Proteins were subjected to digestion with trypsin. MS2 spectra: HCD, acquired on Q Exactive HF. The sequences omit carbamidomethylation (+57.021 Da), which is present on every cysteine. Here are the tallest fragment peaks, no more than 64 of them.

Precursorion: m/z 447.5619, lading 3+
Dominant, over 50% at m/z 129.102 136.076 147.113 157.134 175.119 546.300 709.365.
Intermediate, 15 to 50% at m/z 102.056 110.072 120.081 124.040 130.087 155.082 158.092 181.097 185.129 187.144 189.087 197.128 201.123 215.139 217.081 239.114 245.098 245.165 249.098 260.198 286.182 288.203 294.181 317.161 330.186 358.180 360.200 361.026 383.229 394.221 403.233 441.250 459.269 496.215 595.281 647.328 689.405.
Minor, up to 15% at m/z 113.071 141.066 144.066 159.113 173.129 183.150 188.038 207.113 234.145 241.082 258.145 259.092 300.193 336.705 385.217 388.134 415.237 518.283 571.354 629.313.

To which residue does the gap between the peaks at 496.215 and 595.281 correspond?
The spacing comes out at 99.066. That corresponds to valine (V), residue mass 99.068.

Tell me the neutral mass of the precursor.
By the relation M = (m/z − 1.00728) × 3, M is 1339.664 Da.

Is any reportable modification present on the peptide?
None to report.

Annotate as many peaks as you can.
102.056,imm. E
110.072,imm. H
129.102,y1-18
130.087,y1-17
147.113,y1
239.114,b2
260.198,y2
496.215,b5
518.283,y4
595.281,b6
629.313,y5-18
647.328,y5

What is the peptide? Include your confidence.
THEAGVVEEEIK - 99%

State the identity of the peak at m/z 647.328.
The ion observed at m/z 647.328 is y5. It represents the last 5 residues (EEEIK), charge 1+.

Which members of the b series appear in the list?
b2, b5 and b6.